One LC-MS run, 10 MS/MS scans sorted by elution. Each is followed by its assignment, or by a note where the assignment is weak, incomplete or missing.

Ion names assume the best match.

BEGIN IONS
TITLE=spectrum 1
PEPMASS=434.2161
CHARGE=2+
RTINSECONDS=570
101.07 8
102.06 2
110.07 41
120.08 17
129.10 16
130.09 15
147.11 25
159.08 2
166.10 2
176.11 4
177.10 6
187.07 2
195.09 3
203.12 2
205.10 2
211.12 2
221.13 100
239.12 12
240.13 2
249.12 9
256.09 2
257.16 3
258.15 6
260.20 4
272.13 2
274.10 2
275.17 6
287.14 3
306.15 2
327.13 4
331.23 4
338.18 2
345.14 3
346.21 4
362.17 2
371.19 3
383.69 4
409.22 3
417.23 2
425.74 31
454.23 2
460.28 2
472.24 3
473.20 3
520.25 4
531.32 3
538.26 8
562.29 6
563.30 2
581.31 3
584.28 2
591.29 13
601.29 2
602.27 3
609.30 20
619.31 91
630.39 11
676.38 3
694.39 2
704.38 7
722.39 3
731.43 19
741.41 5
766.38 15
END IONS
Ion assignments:
101.07	imm Q
102.06	imm E
120.08	imm F
129.10	y1-H2O
130.09	y1-NH3
147.11	y1
159.08	int SA
177.10	int FG-CO
187.07	int GE
205.10	int FG
221.13	a2
249.12	b2
256.09	int GES-H2O
257.16	y2-H2O
258.15	y2-NH3
274.10	int GES
275.17	y2
287.14	int SAQ
306.15	b3
345.14	int GESA
346.21	y3
383.69	y7++
562.29	y5
601.29	y6-H2O
619.31	y6
766.38	y7
Proposed peptides:
* TFGESAQK, 99%
Modifications: none
Molecular formula: C37H58N10O14
Precursor mass error: +4.9 ppm

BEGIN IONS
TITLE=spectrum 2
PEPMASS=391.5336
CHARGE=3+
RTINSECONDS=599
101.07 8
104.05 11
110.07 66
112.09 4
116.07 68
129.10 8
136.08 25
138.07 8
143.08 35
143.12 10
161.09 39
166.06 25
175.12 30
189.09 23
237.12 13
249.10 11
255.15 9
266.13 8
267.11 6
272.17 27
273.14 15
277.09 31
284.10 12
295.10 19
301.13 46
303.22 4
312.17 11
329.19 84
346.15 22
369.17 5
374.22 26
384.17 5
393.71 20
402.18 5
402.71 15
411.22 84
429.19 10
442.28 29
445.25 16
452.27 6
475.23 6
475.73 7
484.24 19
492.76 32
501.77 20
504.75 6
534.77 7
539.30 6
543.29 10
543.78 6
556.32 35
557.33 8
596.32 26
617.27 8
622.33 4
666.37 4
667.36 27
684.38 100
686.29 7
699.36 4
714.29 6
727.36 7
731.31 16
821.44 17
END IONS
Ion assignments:
101.07	imm Q
110.07	imm H
112.09	imm R-NH3
136.08	imm Y
161.09	a2
175.12	y1
189.09	b2
255.15	y2-NH3
266.13	int HQ
272.17	y2
273.14	int YH-CO
301.13	int YH
312.17	y3-NH3
329.19	y3
384.17	int TYH-H2O
402.18	int TYH
402.71	y7-NH3++
411.22	y7++
429.19	int YHQ
442.28	y4
484.24	y8-NH3++
492.76	y8++
534.77	y9-NH3++
539.30	y5-NH3
556.32	y5
617.27	b5
667.36	y6-NH3
684.38	y6
714.29	b6-NH3
731.31	b6
821.44	y7
Proposed peptides:
* STYHQNLGPR, 99%
Modifications: none
Molecular formula: C50H77N17O16
Precursor mass error: +4.7 ppm

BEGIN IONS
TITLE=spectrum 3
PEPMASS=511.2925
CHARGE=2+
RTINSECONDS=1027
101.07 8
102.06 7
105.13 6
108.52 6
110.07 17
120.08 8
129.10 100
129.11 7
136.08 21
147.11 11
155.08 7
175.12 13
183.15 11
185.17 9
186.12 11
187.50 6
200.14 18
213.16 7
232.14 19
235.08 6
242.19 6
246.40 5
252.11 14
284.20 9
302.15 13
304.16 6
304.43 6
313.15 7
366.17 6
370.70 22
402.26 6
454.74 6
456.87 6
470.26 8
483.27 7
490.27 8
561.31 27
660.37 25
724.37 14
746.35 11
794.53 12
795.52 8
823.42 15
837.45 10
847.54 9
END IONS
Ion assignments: nothing assigned
Proposed peptides: not identified

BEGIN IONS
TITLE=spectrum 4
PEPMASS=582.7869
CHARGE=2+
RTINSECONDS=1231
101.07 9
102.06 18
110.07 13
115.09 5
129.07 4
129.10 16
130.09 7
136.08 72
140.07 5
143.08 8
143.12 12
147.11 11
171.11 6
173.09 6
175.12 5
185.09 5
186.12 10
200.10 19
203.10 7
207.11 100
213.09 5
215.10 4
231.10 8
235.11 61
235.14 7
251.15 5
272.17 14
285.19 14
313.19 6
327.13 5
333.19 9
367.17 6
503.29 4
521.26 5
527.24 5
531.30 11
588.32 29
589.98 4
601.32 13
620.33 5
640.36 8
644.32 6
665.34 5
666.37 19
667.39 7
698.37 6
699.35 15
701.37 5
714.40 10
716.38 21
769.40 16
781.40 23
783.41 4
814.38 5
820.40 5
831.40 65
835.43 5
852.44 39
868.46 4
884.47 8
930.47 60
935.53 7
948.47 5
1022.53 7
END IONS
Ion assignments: nothing assigned
Proposed peptides: no reliable match

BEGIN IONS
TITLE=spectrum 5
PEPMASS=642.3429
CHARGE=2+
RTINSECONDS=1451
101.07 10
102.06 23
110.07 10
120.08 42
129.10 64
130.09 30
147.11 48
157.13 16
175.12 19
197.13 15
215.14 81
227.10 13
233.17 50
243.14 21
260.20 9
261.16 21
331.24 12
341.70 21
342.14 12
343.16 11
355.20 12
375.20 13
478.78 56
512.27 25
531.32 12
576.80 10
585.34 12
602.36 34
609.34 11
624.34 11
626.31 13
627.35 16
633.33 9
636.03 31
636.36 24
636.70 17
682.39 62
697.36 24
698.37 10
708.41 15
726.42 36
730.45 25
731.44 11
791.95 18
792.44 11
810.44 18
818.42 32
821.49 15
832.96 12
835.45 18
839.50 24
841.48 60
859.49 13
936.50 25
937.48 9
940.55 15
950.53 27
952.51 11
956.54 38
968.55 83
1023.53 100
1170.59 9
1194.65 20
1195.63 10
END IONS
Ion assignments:
102.06	imm E
110.07	imm H
120.08	imm F
175.12	y1
233.17	a2
261.16	b2
512.27	y9++
576.80	y10-H2O++
633.33	precursor-H2O++
818.42	y7-NH3
835.45	y7
936.50	y8
1023.53	y9
1170.59	y10
Proposed peptides:
* LFSTHPPISER, 90%
Modifications: none
Molecular formula: C58H90N16O17
Precursor mass error: +3.3 ppm
Probably mixed in: EIVERVLEPEKAAEAIK [z=3] - y1 147.11, b2 243.14, y2 260.20, y3 331.24, y5 531.32, b5 627.35, b6 726.42, y7 730.45, b7 839.50, y8 859.49, y9 956.54, b8 968.55, b10 1194.65

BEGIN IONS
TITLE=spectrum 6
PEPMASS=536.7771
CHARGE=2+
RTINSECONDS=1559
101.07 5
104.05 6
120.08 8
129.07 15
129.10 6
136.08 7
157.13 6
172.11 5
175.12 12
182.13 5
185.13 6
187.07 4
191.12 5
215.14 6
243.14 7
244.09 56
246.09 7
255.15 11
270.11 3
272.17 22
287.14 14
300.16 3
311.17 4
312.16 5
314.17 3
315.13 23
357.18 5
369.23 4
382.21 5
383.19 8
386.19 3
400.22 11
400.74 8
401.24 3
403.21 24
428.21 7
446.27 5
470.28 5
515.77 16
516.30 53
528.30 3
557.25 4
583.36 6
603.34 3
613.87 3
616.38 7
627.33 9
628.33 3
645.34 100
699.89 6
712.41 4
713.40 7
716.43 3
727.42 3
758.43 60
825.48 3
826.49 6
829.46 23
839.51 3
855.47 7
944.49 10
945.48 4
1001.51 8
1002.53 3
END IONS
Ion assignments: nothing assigned
Proposed peptides: no peptide assigned

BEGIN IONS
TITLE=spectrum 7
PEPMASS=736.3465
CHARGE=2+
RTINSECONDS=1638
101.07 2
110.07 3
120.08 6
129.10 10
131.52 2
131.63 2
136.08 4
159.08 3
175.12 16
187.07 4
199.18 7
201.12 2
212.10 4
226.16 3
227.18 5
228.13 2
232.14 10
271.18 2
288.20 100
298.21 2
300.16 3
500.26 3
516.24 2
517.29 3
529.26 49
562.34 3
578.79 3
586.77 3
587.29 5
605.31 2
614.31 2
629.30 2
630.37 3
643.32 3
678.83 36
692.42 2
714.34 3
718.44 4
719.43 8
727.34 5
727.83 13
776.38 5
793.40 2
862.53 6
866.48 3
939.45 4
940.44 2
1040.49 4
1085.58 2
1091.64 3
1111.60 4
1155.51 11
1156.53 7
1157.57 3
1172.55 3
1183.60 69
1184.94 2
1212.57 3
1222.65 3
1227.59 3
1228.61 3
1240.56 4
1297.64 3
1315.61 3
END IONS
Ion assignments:
120.08	imm F
136.08	imm Y
159.08	a2
175.12	y1
187.07	b2
232.14	y2
300.16	b3
500.26	y4-NH3
516.24	b5
517.29	y4
529.26	y8++
586.77	y9++
629.30	y5-NH3
643.32	y10++
678.83	y11++
727.34	precursor-H2O++
727.83	precursor-NH3++
776.38	y6-NH3
793.40	y6
939.45	y7-NH3
1040.49	y8-NH3
1155.51	y9-NH3
1172.55	y9
1212.57	a10
1240.56	b10
Proposed peptides:
* DAIDTYFEREGR, 99%
Modifications: none
Molecular formula: C63H94N18O23
Precursor mass error: +3.1 ppm

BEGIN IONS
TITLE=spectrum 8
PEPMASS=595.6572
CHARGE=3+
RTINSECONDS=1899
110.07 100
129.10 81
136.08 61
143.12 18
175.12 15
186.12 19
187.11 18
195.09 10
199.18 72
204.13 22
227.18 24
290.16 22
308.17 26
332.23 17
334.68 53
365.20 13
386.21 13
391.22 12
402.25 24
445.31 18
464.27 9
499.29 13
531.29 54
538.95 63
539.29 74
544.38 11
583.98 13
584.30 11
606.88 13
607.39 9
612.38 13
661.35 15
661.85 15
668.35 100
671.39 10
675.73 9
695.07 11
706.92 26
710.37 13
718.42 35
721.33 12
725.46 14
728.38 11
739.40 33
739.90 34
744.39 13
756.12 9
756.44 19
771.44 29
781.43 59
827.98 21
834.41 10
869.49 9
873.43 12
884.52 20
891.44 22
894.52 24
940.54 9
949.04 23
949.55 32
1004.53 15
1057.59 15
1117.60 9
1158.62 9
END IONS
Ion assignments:
110.07	imm H
136.08	imm Y
143.12	a2
175.12	y1
195.09	int HG
199.18	int LL-CO
227.18	int LL
290.16	b3-H2O
308.17	b3
334.68	y5++
365.20	b4
391.22	y6++
402.25	y3
464.27	b5
531.29	y4
538.95	y13+++
539.29	y13+++ isotope
661.35	y10++
661.85	y10++ isotope
668.35	y5
710.37	b7-H2O
728.38	b7
739.40	y12++
739.90	y12++ isotope
781.43	y6
873.43	b8-H2O
891.44	b8
894.52	y7
1004.53	b9
1057.59	y8
1117.60	b10
1158.62	y9
Proposed peptides:
* GLHGVYTYLLHEVQR, 99%
Modifications: none
Molecular formula: C82H125N23O22
Precursor mass error: +7.2 ppm

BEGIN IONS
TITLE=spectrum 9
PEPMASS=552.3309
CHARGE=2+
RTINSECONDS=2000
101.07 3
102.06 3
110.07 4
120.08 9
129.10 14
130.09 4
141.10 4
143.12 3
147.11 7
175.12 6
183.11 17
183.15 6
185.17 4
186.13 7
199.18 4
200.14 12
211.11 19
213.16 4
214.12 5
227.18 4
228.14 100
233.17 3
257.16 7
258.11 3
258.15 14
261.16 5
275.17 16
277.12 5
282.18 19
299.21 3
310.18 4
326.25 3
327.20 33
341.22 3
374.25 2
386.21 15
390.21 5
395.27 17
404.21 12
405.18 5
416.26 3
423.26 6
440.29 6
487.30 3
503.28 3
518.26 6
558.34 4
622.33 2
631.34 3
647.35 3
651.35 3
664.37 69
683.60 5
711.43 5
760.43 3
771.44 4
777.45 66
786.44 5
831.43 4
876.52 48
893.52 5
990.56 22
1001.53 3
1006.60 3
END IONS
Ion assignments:
101.07	imm Q
102.06	imm E
120.08	imm F
129.10	y1-H2O
130.09	y1-NH3
147.11	y1
185.17	int VL-CO
186.13	int NV-CO
199.18	int LL-CO
200.14	a2
211.11	b2-NH3
213.16	int VL
214.12	int NV
227.18	int LL
228.14	b2
233.17	int LF-CO
257.16	y2-H2O
258.15	y2-NH3
261.16	int LF
275.17	y2
277.12	int FE
299.21	a3
310.18	b3-NH3
326.25	int VLL
327.20	b3
374.25	int LLF
386.21	y3-H2O
390.21	int LFE
404.21	y3
405.18	int FEQ
423.26	b4-NH3
440.29	b4
518.26	int LFEQ
647.35	y5-NH3
664.37	y5
760.43	y6-NH3
777.45	y6
876.52	y7
990.56	y8
Proposed peptides:
* LNVLLFEQK, 98%
Modifications: none
Molecular formula: C52H86N12O14
Precursor mass error: +7.8 ppm

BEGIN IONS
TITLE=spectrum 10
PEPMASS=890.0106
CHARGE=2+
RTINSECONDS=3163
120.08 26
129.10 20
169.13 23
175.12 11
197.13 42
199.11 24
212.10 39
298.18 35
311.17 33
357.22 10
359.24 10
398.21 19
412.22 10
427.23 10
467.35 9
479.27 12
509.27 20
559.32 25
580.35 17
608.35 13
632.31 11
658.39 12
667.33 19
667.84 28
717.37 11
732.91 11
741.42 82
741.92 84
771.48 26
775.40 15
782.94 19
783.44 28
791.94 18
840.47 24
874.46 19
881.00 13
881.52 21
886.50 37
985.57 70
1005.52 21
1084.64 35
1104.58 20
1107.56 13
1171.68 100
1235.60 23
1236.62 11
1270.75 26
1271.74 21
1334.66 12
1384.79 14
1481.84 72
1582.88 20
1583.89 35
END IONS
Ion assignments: nothing assigned
Proposed peptides: no confident match

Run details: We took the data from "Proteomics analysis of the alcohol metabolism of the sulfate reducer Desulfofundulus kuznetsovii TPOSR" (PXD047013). The biological source of the sample is Desulfofundulus sp. TPOSR. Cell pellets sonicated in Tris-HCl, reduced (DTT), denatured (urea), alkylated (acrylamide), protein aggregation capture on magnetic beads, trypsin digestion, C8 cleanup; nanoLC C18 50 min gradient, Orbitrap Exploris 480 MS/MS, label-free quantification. The sample: strain: TPOSR (DSM 110707); genome: GCF_011393055.1; material: cells; treatment: lactate (20 mM) as electron donor; time: mid-exponential phase. Proteolysis: trypsin. The measurements used Orbitrap Exploris 480 as the mass spectrometer and HCD for fragmentation.